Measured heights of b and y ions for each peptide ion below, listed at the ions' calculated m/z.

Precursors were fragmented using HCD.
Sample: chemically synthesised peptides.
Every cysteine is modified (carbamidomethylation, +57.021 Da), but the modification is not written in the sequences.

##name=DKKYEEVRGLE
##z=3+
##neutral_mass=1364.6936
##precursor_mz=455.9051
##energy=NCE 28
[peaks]
148.060  100 (y1), 244.129  10 (b2), 261.145  4 (y2)
268.147  3 (b4++), 332.669  7 (b5++), 372.224  4 (b3)
397.190  6 (b6++), 446.724  8 (b7++), 474.267  27 (y4)
524.775  6 (b8++), 535.287  5 (b4), 553.285  21 (b9++)
561.793  43 (y9++), 573.336  41 (y5), 609.828  78 (b10++)
625.841  9 (y10++), 664.330  3 (b5), 702.378  36 (y6)
793.373  4 (b6), 831.421  6 (y7), 994.484  6 (y8)

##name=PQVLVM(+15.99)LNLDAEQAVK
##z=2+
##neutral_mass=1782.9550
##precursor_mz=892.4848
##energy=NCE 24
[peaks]
147.113  17 (y1), 226.119  73 (b2), 246.181  8 (y2)
317.218  11 (y3), 325.187  85 (b3), 438.271  73 (b4)
445.277  28 (y4), 537.340  62 (b5), 645.357  14 (y6)
684.375  29 (b6), 760.384  32 (y7), 779.929  14 (y14++)
797.459  30 (b7), 873.468  10 (y8), 987.511  61 (y9)
1024.586  15 (b9), 1100.595  51 (y10), 1247.630  100 (y11)
1346.698  52 (y12), 1459.782  36 (y13), 1558.851  29 (y14)

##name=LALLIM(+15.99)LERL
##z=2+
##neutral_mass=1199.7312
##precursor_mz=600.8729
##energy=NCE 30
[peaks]
185.128  86 (b2), 288.203  17 (y2), 298.213  100 (b3)
339.186  2 (y5++), 395.728  22 (y6++), 411.297  29 (b4)
417.246  18 (y3), 452.270  12 (y7++), 508.812  17 (y8++)
524.381  3 (b5), 530.330  25 (y4), 535.326  2 (b9++)
544.331  1 (y9++), 671.416  3 (b6), 677.365  66 (y5)
790.449  94 (y6), 903.533  51 (y7), 1016.617  26 (y8)
1087.654  10 (y9)

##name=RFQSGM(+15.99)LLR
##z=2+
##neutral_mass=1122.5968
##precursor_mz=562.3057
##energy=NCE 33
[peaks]
175.119  100 (y1), 288.203  7 (y2), 304.177  3 (b2)
362.166  5 (b6++), 401.287  5 (y3), 432.235  4 (b3)
475.250  3 (b8++), 519.267  3 (b4), 576.289  13 (b5)
692.376  5 (y6), 723.324  22 (b6), 820.435  6 (y7)
836.408  20 (b7), 949.492  12 (b8), 967.503  11 (y8)

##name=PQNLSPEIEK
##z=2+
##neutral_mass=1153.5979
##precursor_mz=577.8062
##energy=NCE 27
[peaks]
147.113  14 (y1), 226.119  84 (b2), 276.155  16 (y2)
340.162  30 (b3), 389.239  11 (y3), 408.229  1 (y7++)
453.246  19 (b4), 518.282  2 (y4), 529.280  10 (y9++)
540.278  13 (b5), 615.335  42 (y5), 702.367  49 (y6)
766.373  11 (b7), 815.451  23 (y7), 879.457  6 (b8)
929.494  100 (y8), 1008.500  4 (b9), 1057.552  15 (y9)